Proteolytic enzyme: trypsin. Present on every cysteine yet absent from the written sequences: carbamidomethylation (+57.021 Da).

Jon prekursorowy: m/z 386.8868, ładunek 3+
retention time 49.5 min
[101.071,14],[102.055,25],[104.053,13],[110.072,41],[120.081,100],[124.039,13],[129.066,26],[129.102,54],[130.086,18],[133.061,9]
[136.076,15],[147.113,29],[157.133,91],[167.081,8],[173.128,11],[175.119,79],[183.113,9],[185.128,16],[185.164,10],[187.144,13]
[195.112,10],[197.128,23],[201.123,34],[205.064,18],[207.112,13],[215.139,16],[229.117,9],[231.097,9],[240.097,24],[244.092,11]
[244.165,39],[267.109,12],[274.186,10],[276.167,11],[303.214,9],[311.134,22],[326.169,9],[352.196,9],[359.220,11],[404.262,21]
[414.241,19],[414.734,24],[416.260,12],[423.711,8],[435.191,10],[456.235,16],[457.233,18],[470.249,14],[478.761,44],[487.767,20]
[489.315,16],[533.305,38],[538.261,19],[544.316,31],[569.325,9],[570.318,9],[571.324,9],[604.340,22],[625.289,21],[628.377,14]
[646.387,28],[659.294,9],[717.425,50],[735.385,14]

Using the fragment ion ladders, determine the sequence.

Precursor m/z 386.8868 at 3+ works out to 1157.639 Da neutral mass.

In the y series, reading runs from the C-terminus and begins at water plus a proton (19.018):
y1 175.119: +156.101 = R
y2 276.167: +101.048 = T
y3 404.262: +128.095 = K
y4 533.305: +129.043 = E
y5 646.387: +113.082 = L/I
y6 717.425: +71.038 = A
From the final y ion to the full peptide (MH+): 441.22 = a gap that this step does not resolve

The steps fix {441.22}ALEKTR, where a mass stands for residues that they leave open. Each L may be isoleucine.

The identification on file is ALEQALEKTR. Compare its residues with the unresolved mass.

ALEQ weighs 441.222, for the gap of 441.22.
Total: 1157.640 Da calculated, 1157.639 Da from the precursor.

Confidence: 99%
Peak assignments: [(157.133, "a2"), (175.119, "y1"), (717.425, "y6"), (478.761, "y8-H2O^2+"), (533.305, "y4"), (646.387, "y5"), (102.055, "imm. E"), (414.734, "y7-NH3^2+"), (404.262, "y3"), (487.767, "y8^2+"), (414.241, "y7-H2O^2+"), (185.128, "b2"), (101.071, "imm. Q"), (628.377, "y5-H2O"), (276.167, "y2"), (359.220, "y6^2+")]